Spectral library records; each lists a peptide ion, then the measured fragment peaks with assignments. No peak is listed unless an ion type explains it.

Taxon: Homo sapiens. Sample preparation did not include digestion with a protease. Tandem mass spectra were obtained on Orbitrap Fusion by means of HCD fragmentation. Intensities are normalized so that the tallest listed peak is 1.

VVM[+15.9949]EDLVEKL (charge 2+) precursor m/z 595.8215
86.096 <0.295> "imm. L/I"
102.055 <0.050> "imm. E"
132.102 <0.072> "y1"
171.149 <0.839> "a2"
199.144 <0.365> "b2"
201.124 <0.086> "internal DL-28"
229.119 <0.103> "internal DL"
240.134 <0.311> "internal EK-18"
243.170 <0.062> "y2-17"
245.077 <0.116> "internal ED"
247.111 <0.059> "internal VM[+15.9949]"
249.090 <0.049> "internal M[+15.9949]E-28"
258.145 <0.087> "internal EK"
260.197 <0.400> "y2"
277.085 <0.147> "internal M[+15.9949]E"
346.180 <0.197> "b3"
358.161 <0.093> "internal EDL"
371.229 <0.075> "y3-18"
389.240 <0.274> "y3"
392.113 <0.293> "internal M[+15.9949]ED"
411.224 <0.049> "b4-64"
457.229 <0.064> "internal EDLV"
464.753 <0.076> "y8-64^2+"
475.224 <0.056> "b4"
488.309 <0.160> "y4"
491.182 <0.057> "internal VM[+15.9949]ED"
496.752 <0.242> "y8^2+"
505.197 <0.118> "internal M[+15.9949]EDL"
530.275 <0.237> "b9^2+"
546.288 <0.128> "y9^2+"
563.823 <0.076> "p-64^2+"
586.816 <0.080> "p-18^2+"
590.247 <0.067> "b5"
601.392 <0.099> "y5"
639.333 <0.061> "b6-64"
703.334 <0.127> "b6"
716.417 <0.095> "y6"
802.403 <0.120> "b7"
827.453 <0.050> "y7-18"
845.461 <0.344> "y7"
928.498 <0.200> "y8-64"
931.443 <0.236> "b8"
992.497 <1.000> "y8"
1091.563 <0.104> "y9"
Probability correct: 99%

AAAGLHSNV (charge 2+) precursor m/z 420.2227
86.096 <0.172> "imm. L/I"
110.071 <0.759> "imm. H"
115.086 <1.000> "a2"
118.086 <0.094> "y1"
143.081 <0.876> "b2"
202.082 <0.029> "internal SN"
214.119 <0.110> "b3"
223.156 <0.033> "internal LH-28"
225.098 <0.079> "internal HS"
251.150 <0.067> "internal LH"
308.171 <0.066> "internal GLH"
339.141 <0.040> "internal HSN"
349.184 <0.171> "y7^2+"
361.682 <0.064> "b8^2+"
379.208 <0.119> "internal AGLH"
384.704 <0.089> "y8^2+"
395.203 <0.037> "internal GLHS"
411.218 <0.075> "p-18^2+"
438.209 <0.102> "y4-18"
456.220 <0.138> "y4"
521.285 <0.029> "b6"
569.304 <0.037> "y5"
608.314 <0.050> "b7"
626.325 <0.338> "y6"
679.349 <0.041> "y7-18"
680.338 <0.060> "y7-17"
697.361 <0.908> "y7"
722.358 <0.095> "b8"
751.374 <0.041> "y8-17"
768.398 <0.130> "y8"
Probability correct: 99%

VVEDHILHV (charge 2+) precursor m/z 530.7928
84.044 <0.130> "imm. E-18"
86.096 <1.000> "imm. L/I"
102.055 <0.088> "imm. E"
110.071 <0.785> "imm. H"
118.086 <0.086> "y1"
171.149 <0.618> "a2"
199.144 <0.176> "b2"
255.145 <0.230> "y2"
364.125 <0.113> "internal EDH-18"
366.177 <0.072> "internal DHI"
368.229 <0.110> "y3"
382.136 <0.214> "internal EDH"
495.219 <0.098> "internal EDHI"
862.440 <0.081> "y7"
Probability correct: 90%